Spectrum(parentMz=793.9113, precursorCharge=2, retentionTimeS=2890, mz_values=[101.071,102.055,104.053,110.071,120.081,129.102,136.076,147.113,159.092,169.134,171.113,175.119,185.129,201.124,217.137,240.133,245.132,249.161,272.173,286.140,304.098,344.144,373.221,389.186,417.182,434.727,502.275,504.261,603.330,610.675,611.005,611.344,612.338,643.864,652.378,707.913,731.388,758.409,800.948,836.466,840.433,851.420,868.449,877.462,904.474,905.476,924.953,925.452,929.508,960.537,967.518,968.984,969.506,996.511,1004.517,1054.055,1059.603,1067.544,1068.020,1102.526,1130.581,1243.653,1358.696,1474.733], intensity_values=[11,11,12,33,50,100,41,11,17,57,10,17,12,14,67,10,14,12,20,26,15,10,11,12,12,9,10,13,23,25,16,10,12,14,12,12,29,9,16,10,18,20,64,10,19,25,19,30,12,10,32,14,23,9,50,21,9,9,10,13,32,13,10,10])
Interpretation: LDDLYVHQVMTPR
Assignment confidence: probable
Mods: none
Monoisotopic mass: 1585.7923 Da
Precursor error: +9.9 ppm
Protein: HlyC/CorC family transporter (Amuc_0380, B2UNA7)
Protein's organism: Akkermansia muciniphila
Order taken from the database: L1-D2
Matched peaks: 101.071 is Imm-Q; 104.053 is Imm-M; 110.071 is Imm-H; 136.076 is Imm-Y; 175.119 is y1; 201.124 is a2; 272.173 is y2; 344.144 is b3; 373.221 is y3; 434.727 is y7^2; 504.261 is y4; 603.330 is y5; 731.388 is y6; 851.420 is y7-NH3; 868.449 is y7; 967.518 is y8; 1130.581 is y9; 1358.696 is y11

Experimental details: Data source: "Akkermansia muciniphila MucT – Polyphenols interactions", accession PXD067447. Species: Akkermansia muciniphila ATCC BAA-835. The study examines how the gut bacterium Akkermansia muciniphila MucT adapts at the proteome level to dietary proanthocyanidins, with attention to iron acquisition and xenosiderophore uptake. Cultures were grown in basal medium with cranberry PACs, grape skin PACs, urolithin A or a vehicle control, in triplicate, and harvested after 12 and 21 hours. Recorded for this sample: strain: MucT (ATCC BAA-835); material: cells; medium: basal medium; treatment: vehicle control; time: 21 h. The proteins underwent trypsin digestion. How were the spectra acquired? On Orbitrap Exploris 480, using HCD.